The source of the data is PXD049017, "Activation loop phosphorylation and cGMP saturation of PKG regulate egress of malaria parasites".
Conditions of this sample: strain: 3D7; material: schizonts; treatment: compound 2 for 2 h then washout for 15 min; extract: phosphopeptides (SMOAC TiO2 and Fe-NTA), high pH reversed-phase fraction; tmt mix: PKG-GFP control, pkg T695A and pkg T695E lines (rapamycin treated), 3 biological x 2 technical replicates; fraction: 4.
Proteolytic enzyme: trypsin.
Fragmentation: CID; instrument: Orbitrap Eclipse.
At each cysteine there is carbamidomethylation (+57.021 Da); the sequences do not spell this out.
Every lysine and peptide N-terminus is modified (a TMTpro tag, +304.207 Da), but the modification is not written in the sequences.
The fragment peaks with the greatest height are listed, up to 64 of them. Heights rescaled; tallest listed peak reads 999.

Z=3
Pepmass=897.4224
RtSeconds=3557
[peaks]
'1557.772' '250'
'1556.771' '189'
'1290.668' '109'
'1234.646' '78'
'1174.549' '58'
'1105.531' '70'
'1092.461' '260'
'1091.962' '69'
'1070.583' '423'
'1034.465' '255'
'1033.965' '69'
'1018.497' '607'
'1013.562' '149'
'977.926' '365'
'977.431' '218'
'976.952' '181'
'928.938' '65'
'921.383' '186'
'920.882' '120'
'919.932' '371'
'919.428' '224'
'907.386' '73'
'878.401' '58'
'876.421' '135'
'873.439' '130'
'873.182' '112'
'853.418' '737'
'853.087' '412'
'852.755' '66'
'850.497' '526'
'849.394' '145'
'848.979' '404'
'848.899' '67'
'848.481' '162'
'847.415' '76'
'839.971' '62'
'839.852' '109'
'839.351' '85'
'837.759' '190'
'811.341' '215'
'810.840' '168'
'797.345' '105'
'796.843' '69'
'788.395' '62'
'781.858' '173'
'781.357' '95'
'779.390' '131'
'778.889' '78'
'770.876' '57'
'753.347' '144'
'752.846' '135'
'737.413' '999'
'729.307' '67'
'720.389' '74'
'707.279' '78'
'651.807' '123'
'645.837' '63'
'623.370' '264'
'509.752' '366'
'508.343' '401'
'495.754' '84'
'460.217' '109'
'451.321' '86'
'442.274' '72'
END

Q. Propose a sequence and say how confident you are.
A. HSNM[Oxidation]EVSS[Phospho]QGYGYINDGK, probability 95%

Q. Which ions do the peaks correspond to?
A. 442.27 is b1, 451.32 is y1, 460.22 is b5^2, 508.34 is y2, 509.75 is b6^2, 623.37 is y3, 645.84 is y9^2, 651.81 is b9-98^2, 720.39 is y4-17, 729.31 is b10^2, 737.41 is y4, 810.84 is b11^2, 811.34 is b11^2 13C, 839.35 is b12^2, 839.85 is b12^2 13C, 850.50 is y5, 919.43 is b5, 920.88 is b13^2, 921.38 is b13^2 13C, 977.43 is b14^2, 977.93 is b14^2 13C, 1013.56 is y6, 1018.50 is b6, 1070.58 is y7, 1091.96 is b16^2, 1105.53 is b7, 1174.55 is b8-98, 1290.67 is y9

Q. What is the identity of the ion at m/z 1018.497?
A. The peak at m/z 1018.497 is b6: the first 6 residues (HSNMEV), charge 1+.